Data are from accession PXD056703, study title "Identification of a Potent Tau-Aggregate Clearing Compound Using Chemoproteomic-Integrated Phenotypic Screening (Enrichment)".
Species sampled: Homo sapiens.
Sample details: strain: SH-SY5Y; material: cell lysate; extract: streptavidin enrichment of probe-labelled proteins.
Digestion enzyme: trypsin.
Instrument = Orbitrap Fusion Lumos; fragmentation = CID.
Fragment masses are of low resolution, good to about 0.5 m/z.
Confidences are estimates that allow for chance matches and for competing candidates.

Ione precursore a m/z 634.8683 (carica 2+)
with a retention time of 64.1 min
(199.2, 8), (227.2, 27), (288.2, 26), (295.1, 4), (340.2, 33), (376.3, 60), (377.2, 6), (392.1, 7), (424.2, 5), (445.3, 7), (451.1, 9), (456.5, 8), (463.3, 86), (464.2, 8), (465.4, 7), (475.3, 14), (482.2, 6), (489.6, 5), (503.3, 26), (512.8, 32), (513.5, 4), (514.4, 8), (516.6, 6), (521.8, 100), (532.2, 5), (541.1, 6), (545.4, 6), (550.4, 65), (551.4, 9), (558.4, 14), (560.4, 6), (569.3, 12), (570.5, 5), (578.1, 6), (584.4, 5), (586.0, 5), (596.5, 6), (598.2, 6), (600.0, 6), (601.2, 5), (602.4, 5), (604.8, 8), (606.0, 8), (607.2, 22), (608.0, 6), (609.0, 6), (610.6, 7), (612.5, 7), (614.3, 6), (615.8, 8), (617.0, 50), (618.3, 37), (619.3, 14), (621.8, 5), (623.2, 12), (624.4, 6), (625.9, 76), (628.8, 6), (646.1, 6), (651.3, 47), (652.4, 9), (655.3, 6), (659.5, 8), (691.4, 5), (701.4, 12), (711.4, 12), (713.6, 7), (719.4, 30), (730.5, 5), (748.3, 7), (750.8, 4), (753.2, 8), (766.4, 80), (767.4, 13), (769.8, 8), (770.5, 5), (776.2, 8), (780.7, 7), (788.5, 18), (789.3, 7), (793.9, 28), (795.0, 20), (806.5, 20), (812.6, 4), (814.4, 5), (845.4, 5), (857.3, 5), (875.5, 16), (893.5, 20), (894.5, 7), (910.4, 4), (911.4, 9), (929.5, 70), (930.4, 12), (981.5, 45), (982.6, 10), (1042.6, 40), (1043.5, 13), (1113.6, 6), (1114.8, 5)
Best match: IILYDTSSK[TMT6plex]
Confidence: 99%
Competing matches: none
Mods: a TMT 6/10/11-plex tag on K9 | Calculated monoisotopic mass: 1267.7227 Da | Precursor mass error: -0.5 ppm | Matched intensity: 61% | Backbone bonds with an ion: 7 of 8 | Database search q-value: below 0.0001 | Taxon: Homo sapiens | Precursor neutral mass: 1267.722 Da
What each peak is: 199.2: a2+, 227.2: b2+, 340.2: b3+, 376.3: y1+, 377.2: y1+ 13C, 445.3: y2-H2O+, 463.3: y2+, 464.2: y2+ 13C, 503.3: b4+, 521.8: y7++, 550.4: y3+, 551.4: y3+ 13C, 618.3: b5+, 619.3: b5+ 13C, 625.9: prec-H2O++, 651.3: y4+, 652.4: y4+ 13C, 691.4: a6+, 701.4: b6-H2O+, 719.4: b6+, 748.3: y5-H2O+, 766.4: y5+, 767.4: y5+ 13C, 788.5: b7-H2O+, 806.5: b7+, 875.5: b8-H2O+, 893.5: b8+, 894.5: b8+ 13C, 911.4: y6-H2O+, 929.5: y6+, 930.4: y6+ 13C, 1042.6: y7+, 1043.5: y7+ 13C